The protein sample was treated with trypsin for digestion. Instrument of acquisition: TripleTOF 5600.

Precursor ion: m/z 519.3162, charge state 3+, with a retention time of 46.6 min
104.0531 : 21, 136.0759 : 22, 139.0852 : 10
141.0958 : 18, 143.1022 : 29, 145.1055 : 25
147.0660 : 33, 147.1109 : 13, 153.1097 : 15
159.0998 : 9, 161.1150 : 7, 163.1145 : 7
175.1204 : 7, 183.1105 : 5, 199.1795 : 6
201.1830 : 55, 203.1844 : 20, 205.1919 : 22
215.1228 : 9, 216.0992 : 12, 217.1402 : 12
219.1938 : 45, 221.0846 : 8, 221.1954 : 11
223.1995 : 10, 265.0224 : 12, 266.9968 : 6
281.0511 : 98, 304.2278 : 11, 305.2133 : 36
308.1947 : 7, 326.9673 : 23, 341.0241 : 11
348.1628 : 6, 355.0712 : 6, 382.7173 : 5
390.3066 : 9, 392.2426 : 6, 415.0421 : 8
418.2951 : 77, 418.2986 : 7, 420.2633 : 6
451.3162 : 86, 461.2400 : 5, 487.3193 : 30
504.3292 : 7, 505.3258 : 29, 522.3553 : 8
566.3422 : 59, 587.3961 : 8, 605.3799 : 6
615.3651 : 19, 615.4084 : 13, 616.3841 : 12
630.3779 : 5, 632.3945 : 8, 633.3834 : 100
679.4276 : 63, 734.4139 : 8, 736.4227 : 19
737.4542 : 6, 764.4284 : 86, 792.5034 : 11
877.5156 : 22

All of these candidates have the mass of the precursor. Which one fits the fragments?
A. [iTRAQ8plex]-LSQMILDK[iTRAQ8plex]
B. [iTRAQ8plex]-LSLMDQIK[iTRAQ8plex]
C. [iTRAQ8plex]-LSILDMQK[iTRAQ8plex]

A
Matched b and y ions: 9 for A, 3 for B and 3 for C.

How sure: 0.99
Marked peaks: [(633.3834, "b3"), (451.3162, "y1"), (764.4284, "b4"), (418.2951, "b1"), (679.4276, "y3"), (566.3422, "y2"), (305.2133, "intact tag"), (487.3193, "b2-H2O"), (505.3258, "b2"), (877.5156, "b5"), (104.0531, "M immonium"), (216.0992, "int SQ"), (792.5034, "y4")]